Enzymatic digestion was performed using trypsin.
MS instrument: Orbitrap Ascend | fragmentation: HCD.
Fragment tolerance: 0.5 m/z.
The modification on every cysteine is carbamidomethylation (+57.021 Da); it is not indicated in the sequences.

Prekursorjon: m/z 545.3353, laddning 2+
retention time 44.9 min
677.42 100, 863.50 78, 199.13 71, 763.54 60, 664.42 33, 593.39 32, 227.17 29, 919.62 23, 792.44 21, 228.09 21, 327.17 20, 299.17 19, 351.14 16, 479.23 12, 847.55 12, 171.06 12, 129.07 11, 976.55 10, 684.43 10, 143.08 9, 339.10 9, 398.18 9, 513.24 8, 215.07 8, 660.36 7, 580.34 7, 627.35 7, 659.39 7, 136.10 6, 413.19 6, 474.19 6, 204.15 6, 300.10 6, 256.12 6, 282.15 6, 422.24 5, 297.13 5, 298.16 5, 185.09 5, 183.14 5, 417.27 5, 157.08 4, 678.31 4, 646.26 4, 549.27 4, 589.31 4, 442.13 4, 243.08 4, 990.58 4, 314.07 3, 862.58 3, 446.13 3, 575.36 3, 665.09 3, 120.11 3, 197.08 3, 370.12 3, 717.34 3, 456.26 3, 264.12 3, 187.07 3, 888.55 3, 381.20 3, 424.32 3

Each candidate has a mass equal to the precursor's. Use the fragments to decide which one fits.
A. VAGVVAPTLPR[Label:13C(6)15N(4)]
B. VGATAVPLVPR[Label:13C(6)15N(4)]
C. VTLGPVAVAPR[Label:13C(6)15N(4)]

A, that is, VAGVVAPTLPR[Label:13C(6)15N(4)]. The matched b and y ions number 12 for A, 7 for B and 4 for C.

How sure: very high, 99%
Fragment annotation:
y1 185.09
y2 282.15
y5 593.39
y6 664.42
y7 763.54
y8 862.58
y9 919.62
y10 990.58
b2 171.06
b4 327.17
y2-H2O 264.12
y5-H2O 575.36
b8-H2O 677.42
a2 143.08
a4 299.17
b6-H2O or y4-NH3 479.23
b8-H2O iso1 678.31